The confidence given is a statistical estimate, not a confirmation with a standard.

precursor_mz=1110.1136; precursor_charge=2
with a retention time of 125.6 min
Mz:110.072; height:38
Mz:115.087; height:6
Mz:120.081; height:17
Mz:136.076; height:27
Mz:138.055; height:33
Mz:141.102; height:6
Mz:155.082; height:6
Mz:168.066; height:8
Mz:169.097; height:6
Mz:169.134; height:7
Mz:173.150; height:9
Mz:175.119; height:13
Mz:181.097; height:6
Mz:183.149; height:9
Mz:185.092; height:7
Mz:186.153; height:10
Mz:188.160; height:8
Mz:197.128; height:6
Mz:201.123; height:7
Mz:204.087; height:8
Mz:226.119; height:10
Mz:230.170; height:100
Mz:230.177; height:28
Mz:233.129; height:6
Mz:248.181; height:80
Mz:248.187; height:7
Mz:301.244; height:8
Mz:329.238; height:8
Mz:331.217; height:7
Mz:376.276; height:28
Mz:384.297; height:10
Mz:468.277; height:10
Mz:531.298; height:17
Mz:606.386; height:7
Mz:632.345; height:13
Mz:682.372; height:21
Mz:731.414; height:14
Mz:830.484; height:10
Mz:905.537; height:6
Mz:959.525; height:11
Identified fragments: 230.170: cleaved tag; 110.072: immonium H; 376.276: y1+; 682.372: b4+; 120.081: immonium F; 468.277: b2+; 331.217: b1+; 606.386: y3+
ID: (+229.16)-THVDILNDFTLDVMK(+229.16) (confidence 0.90)
Elemental formula: C94[13C]8H165N21[15N]2O29S | Error: +2.4 ppm | Intensity explained: 36% | Bonds covered: 5 of 14 | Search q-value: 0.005 | Source protein: Uridine 5'-monophosphate synthase (UMPS, P11172)

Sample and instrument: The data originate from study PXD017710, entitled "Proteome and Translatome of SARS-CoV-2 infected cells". Sample: Homo sapiens. The sample: run type: fraction series; material: cells; fraction: 5. Protein cleavage by trypsin. Instrument: Q Exactive HF (fragmentation by HCD).